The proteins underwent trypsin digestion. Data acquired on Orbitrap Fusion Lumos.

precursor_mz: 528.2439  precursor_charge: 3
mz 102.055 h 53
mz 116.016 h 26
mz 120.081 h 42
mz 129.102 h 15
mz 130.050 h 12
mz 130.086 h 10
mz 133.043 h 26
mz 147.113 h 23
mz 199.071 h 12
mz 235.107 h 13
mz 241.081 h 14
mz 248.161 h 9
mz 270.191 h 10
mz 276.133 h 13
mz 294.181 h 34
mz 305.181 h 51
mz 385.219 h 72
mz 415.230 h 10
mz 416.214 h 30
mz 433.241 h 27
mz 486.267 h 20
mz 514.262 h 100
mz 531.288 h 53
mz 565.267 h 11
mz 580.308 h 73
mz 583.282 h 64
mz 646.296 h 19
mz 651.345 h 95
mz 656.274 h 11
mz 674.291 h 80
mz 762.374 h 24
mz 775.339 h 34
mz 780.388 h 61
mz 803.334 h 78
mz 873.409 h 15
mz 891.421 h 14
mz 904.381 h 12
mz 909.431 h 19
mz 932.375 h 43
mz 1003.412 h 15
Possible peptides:
1) RLDEC[Carbamidomethyl]EEAFQGTK - high
Modified residues: carbamidomethylation on C5; Chemical formula: C65H103N19O25S; Calculated monoisotopic mass: 1581.7093 Da; Precursor error: +0.3 ppm; Explained intensity: 80%; Bonds covered: 11 of 12; Precursor neutral mass: 1581.710 Da; Order taken from the database: R1-L2
Labelled peaks: 147.113 [y1], 248.161 [y2], 305.181 [y3], 433.241 [y4], 580.308 [y5], 651.345 [y6], 780.388 [y7], 909.431 [y8], 270.191 [b2], 385.219 [b3], 514.262 [b4], 674.291 [b5], 803.334 [b6], 932.375 [b7], 1003.412 [b8], 129.102 [y1-H2O], 130.086 [y1-NH3], 415.230 [y4-H2O], 416.214 [y4-NH3], 762.374 [y7-H2O], 891.421 [y8-H2O], 486.267 [a4], 646.296 [a5], 775.339 [a6], 904.381 [a7], 276.133 [int FQ], 102.055 [E immonium], 120.081 [F immonium], 133.043 [C(cam) immonium]